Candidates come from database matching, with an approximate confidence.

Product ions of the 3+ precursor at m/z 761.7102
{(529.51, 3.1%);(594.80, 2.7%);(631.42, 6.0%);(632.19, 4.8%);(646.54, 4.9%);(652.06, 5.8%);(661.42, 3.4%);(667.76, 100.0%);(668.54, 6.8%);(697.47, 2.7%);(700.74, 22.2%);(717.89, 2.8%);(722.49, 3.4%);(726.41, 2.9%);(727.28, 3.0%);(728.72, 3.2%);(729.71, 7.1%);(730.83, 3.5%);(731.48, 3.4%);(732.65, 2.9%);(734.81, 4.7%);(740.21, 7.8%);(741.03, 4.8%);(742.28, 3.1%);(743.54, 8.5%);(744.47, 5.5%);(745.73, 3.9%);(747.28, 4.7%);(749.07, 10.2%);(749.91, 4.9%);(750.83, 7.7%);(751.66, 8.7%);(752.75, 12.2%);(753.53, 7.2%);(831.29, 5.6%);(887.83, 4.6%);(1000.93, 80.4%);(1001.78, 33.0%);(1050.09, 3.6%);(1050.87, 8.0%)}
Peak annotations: y(19)^2 = 1000.93, y(19)^3 = 667.76, y(20)^2 = 1050.09, y(20)^3 = 700.74
Best candidate: LAVPEIESAAPDSM[+15.9949]HATDATLK, probability 0.90
Modifications: oxidation on M14 | Theoretical neutral mass: 2282.1100 Da | Precursor error: -0.6 ppm | Matched intensity: 49% | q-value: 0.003 | Protein match: Uncharacterized protein (SELMODRAFT_446268, D8SPZ7) | Neutral mass: 2282.109 Da | Order not fixed by the main ion series: L1-A2, P4-K22

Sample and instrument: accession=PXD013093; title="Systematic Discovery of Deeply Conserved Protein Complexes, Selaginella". The sample comes from Selaginella moellendorffii. Sample details: run type: fraction series; material: green tissue; extract: native protein extract, size exclusion chromatography; fraction: SEC fraction 04. The protein sample was treated with trypsin for digestion. For these measurements the instrument was Orbitrap Fusion Lumos. Low-resolution MS/MS; allow 0.5 m/z on fragment masses.